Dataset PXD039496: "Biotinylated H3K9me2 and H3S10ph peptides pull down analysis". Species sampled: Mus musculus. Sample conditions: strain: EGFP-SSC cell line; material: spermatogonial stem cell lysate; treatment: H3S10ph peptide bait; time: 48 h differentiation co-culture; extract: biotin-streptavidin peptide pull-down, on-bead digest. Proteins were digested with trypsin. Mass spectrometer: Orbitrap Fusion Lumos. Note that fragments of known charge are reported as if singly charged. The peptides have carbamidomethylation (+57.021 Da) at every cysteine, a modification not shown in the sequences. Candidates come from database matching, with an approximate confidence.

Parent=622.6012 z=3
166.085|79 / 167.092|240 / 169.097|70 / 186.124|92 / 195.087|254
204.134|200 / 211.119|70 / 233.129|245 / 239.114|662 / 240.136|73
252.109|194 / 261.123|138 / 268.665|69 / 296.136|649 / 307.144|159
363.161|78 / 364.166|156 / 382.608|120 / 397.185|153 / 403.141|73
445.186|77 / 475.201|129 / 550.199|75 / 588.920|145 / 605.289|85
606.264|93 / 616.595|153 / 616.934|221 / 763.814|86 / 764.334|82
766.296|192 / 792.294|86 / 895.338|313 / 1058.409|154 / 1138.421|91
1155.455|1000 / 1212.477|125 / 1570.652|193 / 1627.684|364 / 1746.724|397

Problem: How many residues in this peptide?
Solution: Residue count: 16.

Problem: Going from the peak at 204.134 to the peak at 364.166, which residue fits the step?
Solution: They sit 160.032 apart, and that matches cysteine (C) with carbamidomethylation (residue mass 160.031).

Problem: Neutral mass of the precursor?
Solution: Neutral mass = 3 × (m/z − 1.00728) = 1864.782 Da.

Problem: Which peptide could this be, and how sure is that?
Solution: GTHTGEKPYECNQCGK - high

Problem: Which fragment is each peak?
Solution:
* 204.134 = y2
* 364.166 = y3
* 606.264 = y5
* 766.296 = y6
* 895.338 = y7
* 1058.409 = y8
* 1155.455 = y9
* 1570.652 = y13
* 296.136 = b3
* 397.185 = b4
* 186.124 = y2-18
* 475.201 = y4-17
* 1138.421 = y9-17
* 616.595 = prec-18^3
* 616.934 = prec-17^3
* 211.119 = int. TH-28
* 233.129 = int. PY-28
* 239.114 = int. TH
* 261.123 = int. PY
* 403.141 = int. CNQ
* 550.199 = int. PYEC
* 792.294 = int. PYECNQ

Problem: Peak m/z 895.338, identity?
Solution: You are looking at y7 at m/z 895.338, which corresponds to the last 7 residues (ECNQCGK), charge 1+.